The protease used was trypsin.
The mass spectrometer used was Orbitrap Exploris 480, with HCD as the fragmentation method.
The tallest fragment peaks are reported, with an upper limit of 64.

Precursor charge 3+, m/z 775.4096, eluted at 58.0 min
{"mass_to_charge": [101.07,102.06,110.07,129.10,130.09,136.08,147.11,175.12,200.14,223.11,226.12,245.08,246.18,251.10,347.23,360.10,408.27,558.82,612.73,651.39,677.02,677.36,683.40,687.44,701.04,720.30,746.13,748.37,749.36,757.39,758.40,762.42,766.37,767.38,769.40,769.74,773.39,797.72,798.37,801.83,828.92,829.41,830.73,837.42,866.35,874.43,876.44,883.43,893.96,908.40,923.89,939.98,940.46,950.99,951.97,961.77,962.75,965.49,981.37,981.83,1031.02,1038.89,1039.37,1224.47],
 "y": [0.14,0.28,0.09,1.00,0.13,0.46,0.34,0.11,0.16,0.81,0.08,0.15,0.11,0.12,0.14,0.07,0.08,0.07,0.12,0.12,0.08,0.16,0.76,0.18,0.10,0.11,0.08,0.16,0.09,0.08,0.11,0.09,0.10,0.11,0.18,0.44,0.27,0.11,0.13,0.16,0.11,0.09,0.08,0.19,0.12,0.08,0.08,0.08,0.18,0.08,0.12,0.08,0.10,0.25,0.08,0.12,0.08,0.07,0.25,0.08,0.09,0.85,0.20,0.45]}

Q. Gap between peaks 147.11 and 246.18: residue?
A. The residue matching the gap of 99.07 is valine (V), residue mass 99.07.

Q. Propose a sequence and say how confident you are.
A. [-17.0265]-QIAKNLQGENEGEDKGAIVTVK
Confidence: 99%

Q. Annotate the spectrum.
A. 101.07 -> immonium Q | 102.06 -> immonium E | 129.10 -> y1-H2O | 130.09 -> y1-NH3 | 147.11 -> y1 | 246.18 -> y2 | 347.23 -> y3 | 408.27 -> y8++ | 558.82 -> y11++ | 651.39 -> b6 | 677.02 -> y19+++ | 677.36 -> y19+++ isotope | 687.44 -> y7 | 762.42 -> b7-NH3 | 769.40 -> p-H2O+++ | 769.74 -> p-NH3+++ | 773.39 -> y15++ | 828.92 -> y16-NH3++ | 837.42 -> y16++ | 874.43 -> b17-H2O++ | 883.43 -> b17++ | 893.96 -> y17++ | 939.98 -> b18++ | 950.99 -> y18++ | 1031.02 -> b20-H2O++